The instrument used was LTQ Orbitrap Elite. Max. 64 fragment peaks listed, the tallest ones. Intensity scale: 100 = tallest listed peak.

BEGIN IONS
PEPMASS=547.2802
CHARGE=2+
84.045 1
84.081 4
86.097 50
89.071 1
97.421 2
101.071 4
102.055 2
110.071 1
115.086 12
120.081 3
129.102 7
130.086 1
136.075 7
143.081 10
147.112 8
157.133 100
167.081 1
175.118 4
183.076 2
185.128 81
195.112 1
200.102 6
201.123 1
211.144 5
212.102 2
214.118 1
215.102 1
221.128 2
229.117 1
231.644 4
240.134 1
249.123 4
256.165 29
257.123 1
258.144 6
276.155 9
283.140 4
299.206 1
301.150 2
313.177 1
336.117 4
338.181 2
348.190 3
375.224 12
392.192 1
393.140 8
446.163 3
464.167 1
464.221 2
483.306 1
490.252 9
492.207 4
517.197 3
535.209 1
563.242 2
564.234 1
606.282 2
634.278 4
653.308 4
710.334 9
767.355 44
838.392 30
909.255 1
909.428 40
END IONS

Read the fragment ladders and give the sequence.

The precursor has m/z 547.2802 and charge 2+, which gives a neutral mass of 1092.546 Da.

y ladder (C-terminus first), start = water + proton (19.018):
y1 147.112: +128.094 = K
y2 276.155: +129.043 = E
y3 375.224: +99.069 = V
y4 490.252: +115.028 = a gap consistent with D
y5 653.308: +163.056 = Y
y6 710.334: +57.026 = G
y7 767.355: +57.021 = G
y8 838.392: +71.037 = A
y9 909.428: +71.036 = A
Spacing between the final y ion and MH+: 184.13 = a gap that may be A + L/I (this step gives no order)

b ladder from the N-terminus, baseline proton = 1.007:
b2 185.128: +184.121 = a gap that may be A + L/I (this step gives no order)
b3 256.165: +71.037 = A

These singly charged ions give only part of the sequence: [184.121 Da]AAGGY[115.028 Da]VEK.

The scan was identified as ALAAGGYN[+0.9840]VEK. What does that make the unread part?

AL weighs 184.121, for the gap of 184.121.
N[+0.9840] weighs 115.027, for the gap of 115.028.
Its calculated mass is 1092.545 Da, and the precursor gives 1092.546.

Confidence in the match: 99%
Interpreted peaks:
147.112 y1
276.155 y2
375.224 y3
490.252 y4
653.308 y5
710.334 y6
767.355 y7
838.392 y8
909.428 y9
185.128 b2
256.165 b3
129.102 y1-H2O
130.086 y1-NH3
258.144 y2-H2O
157.133 a2
115.086 int AA-CO
143.081 int AA
200.102 int AAG
201.123 int VE-CO
215.102 int N[+0.9840]V
229.117 int VE
257.123 int AAGG
336.117 int GYN[+0.9840]
393.140 int GGYN[+0.9840]
84.045 imm(E-H2O)
84.081 imm(K-NH3)
86.097 imm(L/I)
102.055 imm(E)
136.075 imm(Y)